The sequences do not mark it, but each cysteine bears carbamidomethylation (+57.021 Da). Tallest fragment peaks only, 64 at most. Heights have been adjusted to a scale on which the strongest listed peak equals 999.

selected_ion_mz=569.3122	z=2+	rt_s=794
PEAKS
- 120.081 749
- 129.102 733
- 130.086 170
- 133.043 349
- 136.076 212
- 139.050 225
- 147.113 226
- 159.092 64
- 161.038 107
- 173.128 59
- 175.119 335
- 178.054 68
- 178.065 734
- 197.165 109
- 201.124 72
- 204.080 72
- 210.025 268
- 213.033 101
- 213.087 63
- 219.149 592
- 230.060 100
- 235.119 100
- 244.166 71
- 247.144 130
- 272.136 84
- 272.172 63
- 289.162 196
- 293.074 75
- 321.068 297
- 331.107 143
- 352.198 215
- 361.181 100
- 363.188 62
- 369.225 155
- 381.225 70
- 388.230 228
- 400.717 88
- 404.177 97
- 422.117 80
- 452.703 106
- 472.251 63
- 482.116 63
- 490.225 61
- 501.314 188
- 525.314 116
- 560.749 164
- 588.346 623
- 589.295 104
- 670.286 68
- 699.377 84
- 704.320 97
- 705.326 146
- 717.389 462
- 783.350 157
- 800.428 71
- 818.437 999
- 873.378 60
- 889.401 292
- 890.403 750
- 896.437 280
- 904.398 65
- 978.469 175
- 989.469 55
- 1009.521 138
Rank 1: KLLGFSESEK
Confidence in the match: probable, 90%
Close rivals: none close
Formula: C51H84N12O17 | Matched intensity: 19% | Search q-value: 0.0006 | Termini: one end was not made by the enzyme | Order not fixed by the main ion series: G4-E7, S8-E9
Fragment assignments: 120.081 -> immonium F; 129.102 -> y1-H2O+; 130.086 -> y1-NH3+; 147.113 -> y1+; 363.188 -> y3+; 783.350 -> y7+; 896.437 -> y8+; 1009.521 -> y9+

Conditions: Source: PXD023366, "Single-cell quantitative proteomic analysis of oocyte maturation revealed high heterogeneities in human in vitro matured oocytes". Sample organism: Homo sapiens. The enzyme used for digestion was trypsin. How were the spectra acquired? On Q Exactive HF, using HCD.